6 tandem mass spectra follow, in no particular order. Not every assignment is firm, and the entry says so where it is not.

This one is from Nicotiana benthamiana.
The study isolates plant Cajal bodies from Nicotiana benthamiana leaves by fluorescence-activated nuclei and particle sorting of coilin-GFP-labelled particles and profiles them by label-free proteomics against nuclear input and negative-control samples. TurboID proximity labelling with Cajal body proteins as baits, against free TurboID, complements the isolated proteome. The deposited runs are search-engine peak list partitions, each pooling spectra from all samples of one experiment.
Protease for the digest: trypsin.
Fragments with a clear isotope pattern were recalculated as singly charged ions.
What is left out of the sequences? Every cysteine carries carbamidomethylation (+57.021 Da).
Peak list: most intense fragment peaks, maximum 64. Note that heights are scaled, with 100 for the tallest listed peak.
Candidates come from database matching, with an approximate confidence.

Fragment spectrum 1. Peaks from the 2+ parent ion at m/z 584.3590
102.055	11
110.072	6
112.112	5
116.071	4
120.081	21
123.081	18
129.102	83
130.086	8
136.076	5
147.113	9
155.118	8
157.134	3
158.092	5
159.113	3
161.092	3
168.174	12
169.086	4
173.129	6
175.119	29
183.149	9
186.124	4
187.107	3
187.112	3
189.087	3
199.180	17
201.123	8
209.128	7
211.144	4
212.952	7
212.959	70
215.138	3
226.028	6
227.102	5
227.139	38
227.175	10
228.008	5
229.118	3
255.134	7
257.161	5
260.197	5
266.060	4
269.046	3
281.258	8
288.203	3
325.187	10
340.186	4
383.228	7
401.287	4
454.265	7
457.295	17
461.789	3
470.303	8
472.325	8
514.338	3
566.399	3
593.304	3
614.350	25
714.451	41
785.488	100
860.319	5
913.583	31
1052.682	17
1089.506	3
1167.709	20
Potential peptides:
1. [Delta:H(2)C(2)]-DLKAELALLR (0.70)
2. something else (0.30)
Peak identities:
mz,ion
785.49,y7
714.45,y6
227.14,a2
913.58,y8
175.12,y1
1167.71,parent
457.30,y8^2
102.06,immonium E
472.33,y4
454.27,b4
255.13,b2
383.23,b3
158.09,y1-NH3
340.19,b6-NH3^2
401.29,y3
288.20,y2

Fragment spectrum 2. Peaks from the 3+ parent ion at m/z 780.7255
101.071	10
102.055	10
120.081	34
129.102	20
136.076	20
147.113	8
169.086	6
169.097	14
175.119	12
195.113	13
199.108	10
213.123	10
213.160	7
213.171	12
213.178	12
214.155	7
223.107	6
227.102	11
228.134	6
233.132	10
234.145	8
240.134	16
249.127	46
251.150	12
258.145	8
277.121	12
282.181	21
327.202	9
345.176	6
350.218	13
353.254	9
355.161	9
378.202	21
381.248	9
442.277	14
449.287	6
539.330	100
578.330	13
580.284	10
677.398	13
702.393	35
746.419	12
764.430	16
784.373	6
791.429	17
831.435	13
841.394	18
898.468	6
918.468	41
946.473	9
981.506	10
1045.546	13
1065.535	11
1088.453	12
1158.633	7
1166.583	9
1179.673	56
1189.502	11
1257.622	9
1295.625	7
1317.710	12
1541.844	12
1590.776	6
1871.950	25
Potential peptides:
1. M[Dioxidation]IPTKPM[Oxidation]VVETFSEYPPLGR (0.80)
2. something else (0.20)
Peak identities:
mz,ion
539.33,y5
249.13,a2
918.47,y8
702.39,y6
120.08,immonium F
136.08,immonium Y
442.28,y4
1045.55,b9
831.44,y7
195.11,int. PP
175.12,y1
277.12,b2
1065.54,y9
102.06,immonium E
199.11,int. PT
1166.58,y10
946.47,b8
327.20,int. PTK
1257.62,b11-H2O
1295.63,y11

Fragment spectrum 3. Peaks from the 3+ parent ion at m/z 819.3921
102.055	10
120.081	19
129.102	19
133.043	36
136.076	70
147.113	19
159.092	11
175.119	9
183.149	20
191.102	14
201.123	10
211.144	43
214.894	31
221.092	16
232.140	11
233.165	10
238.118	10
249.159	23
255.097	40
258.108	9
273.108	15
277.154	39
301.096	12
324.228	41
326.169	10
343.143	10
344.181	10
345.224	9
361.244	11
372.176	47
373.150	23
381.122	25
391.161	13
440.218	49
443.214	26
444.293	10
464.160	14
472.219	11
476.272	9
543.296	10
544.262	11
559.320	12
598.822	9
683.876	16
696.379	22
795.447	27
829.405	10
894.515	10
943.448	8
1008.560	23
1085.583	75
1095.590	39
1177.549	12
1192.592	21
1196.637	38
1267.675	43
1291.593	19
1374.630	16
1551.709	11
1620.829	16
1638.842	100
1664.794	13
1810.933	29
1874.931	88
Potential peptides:
1. YGCTVPLLLM[Oxidation]NSFNTHDDTLK via the M+1 peak (0.99)
PTMs: oxidation on M10; Share of listed intensity explained: 33%; Residues whose order the peaks leave open: Y1-G2, T4-V5, P6-L7, L9-M10, S12-F13, T15-D17, T19-L20
Peak identities:
mz,ion
1874.93,y16
136.08,immonium Y
324.23,int. PLL
133.04,immonium C(cam)
1810.93,y16-CH4SO
381.12,b3
129.10,y1-H2O
1291.59,y11
120.08,immonium F
147.11,y1
1374.63,y12-CH4SO
221.09,b2
464.16,b4-H2O
1664.79,y14
1177.55,y10
1551.71,y13
361.24,y3
829.41,y7
476.27,y4
943.45,y8

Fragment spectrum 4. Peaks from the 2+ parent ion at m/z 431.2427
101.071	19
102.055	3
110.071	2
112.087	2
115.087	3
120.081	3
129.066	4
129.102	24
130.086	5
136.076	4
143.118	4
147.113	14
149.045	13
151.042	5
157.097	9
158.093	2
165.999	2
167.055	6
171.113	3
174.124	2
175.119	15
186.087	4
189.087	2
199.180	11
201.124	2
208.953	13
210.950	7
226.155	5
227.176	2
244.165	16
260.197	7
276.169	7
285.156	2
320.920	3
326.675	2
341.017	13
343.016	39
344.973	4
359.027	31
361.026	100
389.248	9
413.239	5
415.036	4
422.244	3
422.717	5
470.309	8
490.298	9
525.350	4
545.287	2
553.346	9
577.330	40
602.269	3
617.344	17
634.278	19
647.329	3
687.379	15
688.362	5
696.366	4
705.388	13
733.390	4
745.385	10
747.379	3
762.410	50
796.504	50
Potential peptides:
1. VGQSTLTR (0.99)
PTMs: none; Share of listed intensity explained: 30%; Residues whose order the peaks leave open: none
Peak identities:
mz,ion
762.41,y7
577.33,y5
129.10,a2
101.07,immonium Q
175.12,y1
705.39,y6
745.39,y7-NH3
157.10,b2
490.30,y4
389.25,y3
276.17,y2
688.36,y6-NH3
285.16,b3
158.09,y1-NH3
112.09,immonium R-NH3

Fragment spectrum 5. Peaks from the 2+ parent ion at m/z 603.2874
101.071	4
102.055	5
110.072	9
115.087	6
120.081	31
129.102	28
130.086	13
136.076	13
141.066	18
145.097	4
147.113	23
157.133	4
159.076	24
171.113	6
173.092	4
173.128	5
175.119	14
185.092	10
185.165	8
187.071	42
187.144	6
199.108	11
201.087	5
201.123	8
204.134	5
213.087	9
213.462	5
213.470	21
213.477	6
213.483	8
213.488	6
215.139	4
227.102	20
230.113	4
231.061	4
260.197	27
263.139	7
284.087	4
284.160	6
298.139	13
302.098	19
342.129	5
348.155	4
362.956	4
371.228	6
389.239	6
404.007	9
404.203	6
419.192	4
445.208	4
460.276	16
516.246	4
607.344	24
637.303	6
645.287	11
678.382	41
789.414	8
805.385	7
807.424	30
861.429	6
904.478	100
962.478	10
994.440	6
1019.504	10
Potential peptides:
1. ADDPEAFAELK (0.99)
PTMs: none; Share of listed intensity explained: 71%; Residues whose order the peaks leave open: A1-D2
Peak identities:
mz,ion
904.48,y8
187.07,b2
678.38,y6
120.08,immonium F
807.42,y7
129.10,y1-H2O
260.20,y2
607.34,y5
159.08,a2
147.11,y1
227.10,int. PE
302.10,b3
460.28,y4
298.14,int. PEA
130.09,y1-NH3
199.11,int. PE-CO
645.29,int. PEAFAE
185.09,int. DP-CO
1019.50,y9
213.09,int. DP
789.41,y7-H2O
371.23,y3-H2O
389.24,y3
342.13,int. DPE
102.06,immonium E
201.09,int. EA
284.09,b3-H2O
348.16,int. EAF
173.09,int. EA-CO
445.21,int. PEAF
231.06,int. DD
419.19,int. EAFA
516.25,int. PEAFA

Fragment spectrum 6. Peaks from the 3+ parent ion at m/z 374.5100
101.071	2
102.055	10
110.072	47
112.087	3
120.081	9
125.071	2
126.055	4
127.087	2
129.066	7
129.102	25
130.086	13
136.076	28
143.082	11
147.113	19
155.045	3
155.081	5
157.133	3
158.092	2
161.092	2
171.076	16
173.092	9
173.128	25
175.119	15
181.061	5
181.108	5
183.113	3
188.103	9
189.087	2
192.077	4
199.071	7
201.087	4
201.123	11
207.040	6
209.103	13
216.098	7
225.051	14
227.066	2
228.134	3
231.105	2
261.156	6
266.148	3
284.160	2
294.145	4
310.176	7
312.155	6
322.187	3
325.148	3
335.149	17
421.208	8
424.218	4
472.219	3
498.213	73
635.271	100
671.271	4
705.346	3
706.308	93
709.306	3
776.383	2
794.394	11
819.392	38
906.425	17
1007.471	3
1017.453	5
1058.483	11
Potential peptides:
1. NTSLAHYCR (0.99)
PTMs: only the fixed ones; Share of listed intensity explained: 68%; Residues whose order the peaks leave open: none
Peak identities:
mz,ion
635.27,y4
706.31,y5
498.21,y3
110.07,immonium H
819.39,y6
136.08,immonium Y
173.13,int. SL-CO
906.43,y7
335.15,y2
171.08,int. TS-H2O
175.12,y1
209.10,int. AH
201.12,int. SL
188.10,a2
199.07,b2-NH3
216.10,b2
181.11,int. AH-CO
1007.47,y8
322.19,int. LAH
112.09,immonium R-NH3
183.11,int. SL-H2O
161.09,int. TS-CO
189.09,int. TS
158.09,y1-NH3